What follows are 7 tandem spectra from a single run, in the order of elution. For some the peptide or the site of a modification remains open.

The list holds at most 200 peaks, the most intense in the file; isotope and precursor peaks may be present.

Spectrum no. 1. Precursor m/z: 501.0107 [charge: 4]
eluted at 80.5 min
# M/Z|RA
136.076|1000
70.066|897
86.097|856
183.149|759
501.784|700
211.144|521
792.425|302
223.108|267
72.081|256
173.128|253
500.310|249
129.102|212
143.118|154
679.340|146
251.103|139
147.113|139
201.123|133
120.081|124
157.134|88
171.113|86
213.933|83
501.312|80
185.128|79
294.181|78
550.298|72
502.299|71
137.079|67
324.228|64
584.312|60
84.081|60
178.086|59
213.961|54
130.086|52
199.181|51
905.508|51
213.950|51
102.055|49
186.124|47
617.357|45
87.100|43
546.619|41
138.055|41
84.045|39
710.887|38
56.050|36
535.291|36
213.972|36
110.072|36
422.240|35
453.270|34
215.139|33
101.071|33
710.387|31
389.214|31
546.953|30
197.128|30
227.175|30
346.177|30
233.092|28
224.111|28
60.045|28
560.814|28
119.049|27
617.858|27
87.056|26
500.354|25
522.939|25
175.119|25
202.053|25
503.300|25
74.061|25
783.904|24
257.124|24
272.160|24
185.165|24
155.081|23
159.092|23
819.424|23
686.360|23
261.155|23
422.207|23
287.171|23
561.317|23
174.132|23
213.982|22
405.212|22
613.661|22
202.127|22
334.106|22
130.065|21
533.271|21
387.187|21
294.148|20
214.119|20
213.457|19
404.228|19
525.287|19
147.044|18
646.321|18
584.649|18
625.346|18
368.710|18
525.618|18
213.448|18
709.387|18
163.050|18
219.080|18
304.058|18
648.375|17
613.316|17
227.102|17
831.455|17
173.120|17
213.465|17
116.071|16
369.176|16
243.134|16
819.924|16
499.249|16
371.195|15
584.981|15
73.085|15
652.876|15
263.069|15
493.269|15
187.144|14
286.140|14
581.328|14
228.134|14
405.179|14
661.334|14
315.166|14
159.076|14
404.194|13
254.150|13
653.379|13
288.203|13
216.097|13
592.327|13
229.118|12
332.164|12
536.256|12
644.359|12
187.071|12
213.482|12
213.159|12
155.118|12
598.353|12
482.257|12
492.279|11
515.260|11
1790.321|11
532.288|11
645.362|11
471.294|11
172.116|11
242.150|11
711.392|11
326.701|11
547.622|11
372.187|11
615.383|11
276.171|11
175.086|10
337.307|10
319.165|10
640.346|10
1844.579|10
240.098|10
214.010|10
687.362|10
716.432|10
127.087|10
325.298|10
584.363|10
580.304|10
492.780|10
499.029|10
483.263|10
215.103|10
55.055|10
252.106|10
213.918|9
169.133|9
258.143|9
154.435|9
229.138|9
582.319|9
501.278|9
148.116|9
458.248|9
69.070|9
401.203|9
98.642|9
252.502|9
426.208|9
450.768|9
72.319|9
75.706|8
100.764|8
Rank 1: YSLAM[+15.9949]DAIDRLPHLQNK (99%)
PTMs: oxidation on M5
Elemental formula: C87H141N25O27S
Backbone bonds with an ion: 11 of 16
Species: Cryptococcus neoformans
Marked peaks: {"60.05": "imm(S)", "70.07": "imm(P)", "74.06": "y1(2+)", "84.05": "imm(Q-NH3)", "84.08": "imm(K-NH3)", "86.10": "imm(L/I)", "87.06": "imm(N)", "87.10": "imm(L/I) 13C", "101.07": "imm(Q)", "110.07": "imm(H)", "129.10": "y1-H2O", "130.09": "y1-NH3", "136.08": "imm(Y)", "137.08": "imm(Y) 13C", "147.11": "y1", "148.12": "y1 13C", "157.13": "int LA-CO", "159.08": "int DA-CO", "173.13": "int SL-CO", "174.13": "int SL-CO 13C", "183.15": "int LP-CO", "185.13": "int LA", "187.07": "int DA", "201.12": "int SL", "202.13": "int SL 13C", "211.14": "int LP", "219.08": "int AM[+15.9949]", "223.11": "a2", "224.11": "a2 13C", "229.12": "int ID", "233.09": "b2-H2O", "242.15": "int LQ", "251.10": "b2", "252.11": "b2 13C", "254.15": "int SLA-H2O", "261.16": "y2", "263.07": "int M[+15.9949]D", "272.16": "int SLA", "332.16": "int LAM[+15.9949]", "334.11": "int AM[+15.9949]D", "346.18": "b3-H2O", "368.71": "y6(2+)", "372.19": "y3-NH3", "389.21": "y3", "522.94": "y13(3+)", "546.62": "y14(3+)", "546.95": "y14(3+) 13C", "560.81": "y9(2+)", "561.32": "y9(2+) 13C", "584.31": "y15(3+)", "584.65": "y15(3+) 13C", "584.98": "y15(3+) 13C2", "617.36": "y10(2+)", "617.86": "y10(2+) 13C", "644.36": "y11-NH3(2+)", "652.88": "y11(2+)", "653.38": "y11(2+) 13C", "710.39": "y12(2+)", "710.89": "y12(2+) 13C", "711.39": "y12(2+) 13C2", "783.90": "y13(2+)", "819.42": "y14(2+)", "819.92": "y14(2+) 13C"}

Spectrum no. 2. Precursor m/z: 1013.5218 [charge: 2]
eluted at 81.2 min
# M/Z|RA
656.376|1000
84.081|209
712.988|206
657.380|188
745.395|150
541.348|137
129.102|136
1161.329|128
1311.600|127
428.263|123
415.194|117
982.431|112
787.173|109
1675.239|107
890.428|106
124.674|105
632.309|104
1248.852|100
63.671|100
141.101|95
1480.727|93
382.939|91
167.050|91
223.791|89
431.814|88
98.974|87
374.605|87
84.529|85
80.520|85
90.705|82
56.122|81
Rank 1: KIWLDPQEAAEIGQANSR (90%)
PTMs: none
Elemental formula: C88H140N26O29
Backbone bonds with an ion: 5 of 17
Species: Cryptococcus neoformans
Marked peaks: {"84.08": "imm(K-NH3)", "415.19": "int WLD", "428.26": "b3", "541.35": "b4", "632.31": "y6", "656.38": "b5", "657.38": "b5 13C", "745.40": "y7"}

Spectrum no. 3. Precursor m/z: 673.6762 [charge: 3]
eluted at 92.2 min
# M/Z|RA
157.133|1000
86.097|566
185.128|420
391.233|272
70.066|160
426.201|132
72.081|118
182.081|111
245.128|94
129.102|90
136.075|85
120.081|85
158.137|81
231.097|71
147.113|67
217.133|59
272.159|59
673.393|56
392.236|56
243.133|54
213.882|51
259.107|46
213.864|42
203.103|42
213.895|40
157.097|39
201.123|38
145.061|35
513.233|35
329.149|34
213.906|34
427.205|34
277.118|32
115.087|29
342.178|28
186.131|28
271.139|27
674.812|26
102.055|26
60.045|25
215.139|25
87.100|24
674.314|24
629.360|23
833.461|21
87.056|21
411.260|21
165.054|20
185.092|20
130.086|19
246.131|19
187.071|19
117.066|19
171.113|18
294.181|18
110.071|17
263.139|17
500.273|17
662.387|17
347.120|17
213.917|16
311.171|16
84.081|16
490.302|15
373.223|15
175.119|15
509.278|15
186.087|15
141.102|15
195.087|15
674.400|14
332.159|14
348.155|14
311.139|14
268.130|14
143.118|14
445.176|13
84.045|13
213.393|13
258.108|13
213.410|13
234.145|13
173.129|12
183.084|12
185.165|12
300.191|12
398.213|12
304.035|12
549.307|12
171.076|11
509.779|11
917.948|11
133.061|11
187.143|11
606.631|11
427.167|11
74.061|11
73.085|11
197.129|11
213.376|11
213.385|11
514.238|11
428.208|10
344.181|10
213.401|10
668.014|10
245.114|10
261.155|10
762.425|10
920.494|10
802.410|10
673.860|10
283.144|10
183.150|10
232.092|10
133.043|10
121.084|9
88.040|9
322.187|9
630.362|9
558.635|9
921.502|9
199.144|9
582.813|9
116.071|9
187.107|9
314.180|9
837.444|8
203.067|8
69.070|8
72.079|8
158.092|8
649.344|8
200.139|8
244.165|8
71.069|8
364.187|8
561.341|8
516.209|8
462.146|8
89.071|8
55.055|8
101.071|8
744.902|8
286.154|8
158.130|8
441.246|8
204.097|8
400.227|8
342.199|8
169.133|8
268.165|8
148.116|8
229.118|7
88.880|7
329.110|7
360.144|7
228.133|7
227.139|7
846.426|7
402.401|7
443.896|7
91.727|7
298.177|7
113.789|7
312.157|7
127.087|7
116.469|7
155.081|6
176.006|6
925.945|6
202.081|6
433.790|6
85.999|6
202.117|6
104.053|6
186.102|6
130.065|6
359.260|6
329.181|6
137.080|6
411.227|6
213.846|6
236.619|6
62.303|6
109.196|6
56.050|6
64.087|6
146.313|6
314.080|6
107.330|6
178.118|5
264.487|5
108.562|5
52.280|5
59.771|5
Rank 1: AISGSDDNSLIFHTAVPFK (90%)
PTMs: none
Elemental formula: C91H139N23O29
Backbone bonds with an ion: 12 of 18
Species: Cryptococcus neoformans
Marked peaks: {"60.05": "imm(S)", "70.07": "imm(P)", "71.07": "imm(P) 13C", "72.08": "imm(V)", "73.09": "imm(V) 13C", "74.06": "y1(2+)", "84.08": "imm(K-NH3)", "86.10": "imm(L/I)", "87.06": "imm(N)", "87.10": "imm(L/I) 13C", "88.04": "imm(D)", "110.07": "imm(H)", "117.07": "int SG-CO", "120.08": "imm(F)", "121.08": "imm(F) 13C", "129.10": "y1-H2O", "130.09": "y1-NH3", "143.12": "int AV-CO", "145.06": "int SG", "147.11": "y1", "148.12": "y1 13C", "157.13": "a2", "158.14": "a2 13C", "169.13": "int VP-CO", "171.11": "int AV", "173.13": "int IS-CO", "185.13": "b2", "197.13": "int VP", "201.12": "int IS", "202.08": "int NS", "203.07": "int SD", "217.13": "int PF-CO", "232.09": "int SGS", "244.17": "a3", "245.13": "int PF", "246.13": "int PF 13C", "268.17": "int AVP", "272.16": "b3", "294.18": "y2", "311.17": "b4-H2O", "329.18": "b4", "347.12": "int SGSD", "373.22": "y3-H2O", "391.23": "y3", "392.24": "y3 13C", "400.23": "y7(2+)", "490.30": "y4", "513.23": "b6-H2O", "514.24": "b6-H2O 13C", "561.34": "y5", "662.39": "y6", "744.90": "y13(2+)", "802.41": "y14(2+)", "917.95": "y17(2+)"}

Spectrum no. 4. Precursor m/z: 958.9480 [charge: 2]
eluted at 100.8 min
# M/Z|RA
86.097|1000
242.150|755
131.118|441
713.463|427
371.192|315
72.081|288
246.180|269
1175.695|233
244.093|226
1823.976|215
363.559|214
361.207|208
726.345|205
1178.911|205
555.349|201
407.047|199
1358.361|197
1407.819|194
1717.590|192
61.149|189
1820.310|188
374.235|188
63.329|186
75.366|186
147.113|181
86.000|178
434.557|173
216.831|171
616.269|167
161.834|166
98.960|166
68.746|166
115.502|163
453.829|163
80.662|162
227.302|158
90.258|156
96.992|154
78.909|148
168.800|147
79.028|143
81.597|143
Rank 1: LQENMQGYNLSFMDVK (90%)
PTMs: none
Elemental formula: C83H129N21O27S2
Backbone bonds with an ion: 7 of 15
Species: Cryptococcus neoformans
Marked peaks: {"72.08": "imm(V)", "86.10": "imm(L/I)", "147.11": "y1", "242.15": "b2", "246.18": "y2", "361.21": "y3", "371.19": "b3", "616.27": "b5", "726.35": "y6"}

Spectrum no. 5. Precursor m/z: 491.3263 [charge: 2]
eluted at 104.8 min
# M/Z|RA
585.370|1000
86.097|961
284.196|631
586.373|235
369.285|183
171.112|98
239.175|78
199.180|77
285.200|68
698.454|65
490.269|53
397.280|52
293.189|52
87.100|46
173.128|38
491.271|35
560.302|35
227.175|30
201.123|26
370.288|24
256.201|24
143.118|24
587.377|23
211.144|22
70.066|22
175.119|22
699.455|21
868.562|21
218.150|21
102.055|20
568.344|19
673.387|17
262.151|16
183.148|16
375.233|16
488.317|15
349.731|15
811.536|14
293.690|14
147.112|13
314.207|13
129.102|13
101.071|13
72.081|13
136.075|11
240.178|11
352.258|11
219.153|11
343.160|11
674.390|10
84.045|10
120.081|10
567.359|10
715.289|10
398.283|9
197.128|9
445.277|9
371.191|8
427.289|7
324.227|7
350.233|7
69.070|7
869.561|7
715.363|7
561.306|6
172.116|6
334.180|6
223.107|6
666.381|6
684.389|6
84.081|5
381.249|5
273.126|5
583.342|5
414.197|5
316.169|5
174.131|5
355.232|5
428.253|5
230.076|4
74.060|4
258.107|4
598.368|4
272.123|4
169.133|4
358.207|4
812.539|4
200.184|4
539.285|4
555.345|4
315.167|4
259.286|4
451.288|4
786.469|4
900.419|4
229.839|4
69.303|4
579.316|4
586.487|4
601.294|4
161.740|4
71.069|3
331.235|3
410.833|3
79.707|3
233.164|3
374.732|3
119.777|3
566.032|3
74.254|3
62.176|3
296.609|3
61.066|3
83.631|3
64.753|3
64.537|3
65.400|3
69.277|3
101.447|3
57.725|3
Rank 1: LGLIPLISR (99%)
PTMs: none
Elemental formula: C46H84N12O11
Backbone bonds with an ion: 8 of 8
Species: Cryptococcus neoformans
Marked peaks: {"70.07": "imm(P)", "71.07": "imm(P) 13C", "86.10": "imm(L/I)", "87.10": "imm(L/I) 13C", "143.12": "a2", "171.11": "b2", "172.12": "b2 13C", "173.13": "int IS-CO", "174.13": "int IS-CO 13C", "175.12": "y1", "183.15": "int IP-CO", "199.18": "int LI-CO", "200.18": "int LI-CO 13C", "201.12": "int IS", "211.14": "int IP", "227.18": "int LI", "256.20": "a3", "262.15": "y2", "284.20": "b3", "285.20": "b3 13C", "293.19": "y5(2+)", "293.69": "y5(2+) 13C", "314.21": "int LIS", "324.23": "int LIP", "349.73": "y6(2+)", "350.23": "y6(2+) 13C", "358.21": "y3-NH3", "369.29": "a4", "370.29": "a4 13C", "375.23": "y3", "381.25": "int GLIP", "397.28": "b4", "398.28": "b4 13C", "488.32": "y4", "567.36": "y5-H2O", "568.34": "y5-NH3", "585.37": "y5", "586.37": "y5 13C", "587.38": "y5 13C2", "698.45": "y6", "699.46": "y6 13C", "811.54": "y7", "812.54": "y7 13C", "868.56": "y8", "869.56": "y8 13C"}

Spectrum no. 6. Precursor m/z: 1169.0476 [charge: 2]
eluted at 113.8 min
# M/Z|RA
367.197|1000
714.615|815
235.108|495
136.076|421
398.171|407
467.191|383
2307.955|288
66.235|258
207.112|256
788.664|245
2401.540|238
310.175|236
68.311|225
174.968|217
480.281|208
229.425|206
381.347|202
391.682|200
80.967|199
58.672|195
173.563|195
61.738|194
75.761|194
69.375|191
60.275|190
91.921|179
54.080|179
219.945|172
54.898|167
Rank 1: SFYSFC[+57.0215]GGLVEPAAADNALGYK (60%)
Marked peaks: {"136.08": "imm(Y)", "207.11": "a2", "235.11": "b2", "310.18": "y2", "367.20": "y3", "398.17": "b3", "467.19": "b4-H2O", "480.28": "y4"}

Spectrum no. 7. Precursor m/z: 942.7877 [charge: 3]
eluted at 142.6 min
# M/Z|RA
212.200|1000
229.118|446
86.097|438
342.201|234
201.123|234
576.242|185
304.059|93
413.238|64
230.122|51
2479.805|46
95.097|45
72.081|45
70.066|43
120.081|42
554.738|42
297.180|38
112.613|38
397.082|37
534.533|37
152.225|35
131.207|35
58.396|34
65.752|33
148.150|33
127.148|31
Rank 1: DLIADSVETAAGGHWLDGMVVLPGC[+57.0215]DK (60%)
Marked peaks: {"70.07": "imm(P)", "72.08": "imm(V)", "86.10": "imm(L/I)", "201.12": "a2", "229.12": "b2", "230.12": "b2 13C", "342.20": "b3", "413.24": "b4", "576.24": "y5"}

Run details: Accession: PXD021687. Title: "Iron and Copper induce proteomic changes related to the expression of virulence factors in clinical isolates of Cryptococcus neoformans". The sample was taken from Cryptococcus neoformans VNI. Sample details: strain: clinical isolate 2807 (VNI); material: cytoplasmic protein extract of yeast cells; medium: minimal medium. Protease used: trypsin. Mass spectrometer: Q Exactive HF.